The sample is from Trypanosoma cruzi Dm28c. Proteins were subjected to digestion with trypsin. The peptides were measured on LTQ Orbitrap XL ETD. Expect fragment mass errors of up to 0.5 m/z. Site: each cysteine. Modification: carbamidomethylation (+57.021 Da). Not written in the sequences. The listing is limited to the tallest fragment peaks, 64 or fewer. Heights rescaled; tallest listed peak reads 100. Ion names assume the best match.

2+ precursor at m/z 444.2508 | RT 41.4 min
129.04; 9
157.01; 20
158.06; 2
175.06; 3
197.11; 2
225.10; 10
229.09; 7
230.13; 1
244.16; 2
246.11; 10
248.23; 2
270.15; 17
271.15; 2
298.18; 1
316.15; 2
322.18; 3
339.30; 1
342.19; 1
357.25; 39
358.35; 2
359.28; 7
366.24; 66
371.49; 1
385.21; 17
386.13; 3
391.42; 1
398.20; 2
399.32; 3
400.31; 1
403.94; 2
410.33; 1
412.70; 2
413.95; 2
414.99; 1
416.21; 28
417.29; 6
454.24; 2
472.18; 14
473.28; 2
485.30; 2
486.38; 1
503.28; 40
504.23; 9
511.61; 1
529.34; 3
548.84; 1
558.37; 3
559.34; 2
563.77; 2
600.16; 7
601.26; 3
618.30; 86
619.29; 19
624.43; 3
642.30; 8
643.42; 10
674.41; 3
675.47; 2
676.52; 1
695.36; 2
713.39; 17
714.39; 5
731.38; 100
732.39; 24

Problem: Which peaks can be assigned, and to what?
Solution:
m/z 175.06: y1 +R
m/z 246.11: y2 +A
m/z 359.28: y3 +L
m/z 416.21: y4 +G
m/z 503.28: y5 +S
m/z 618.30: y6 +D
m/z 731.38: y7 +L
m/z 366.24: y7^2
m/z 157.01: b2 +GV
m/z 270.15: b3 +L
m/z 385.21: b4 +D
m/z 472.18: b5 +S
m/z 529.34: b6 +G
m/z 642.30: b7 +L
m/z 713.39: b8 +A
m/z 229.09: y2-17
m/z 398.20: y4-18
m/z 485.30: y5-18
m/z 454.24: b5-18
m/z 624.43: b7-18
m/z 129.04: a2
m/z 386.13: b4 M+1
m/z 417.29: y4 M+1
m/z 473.28: b5 M+1
m/z 504.23: y5 M+1
m/z 619.29: y6 M+1
m/z 732.39: y7 M+1

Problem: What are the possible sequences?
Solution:
* GVLDSGLAR 99%

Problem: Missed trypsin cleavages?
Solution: There are none.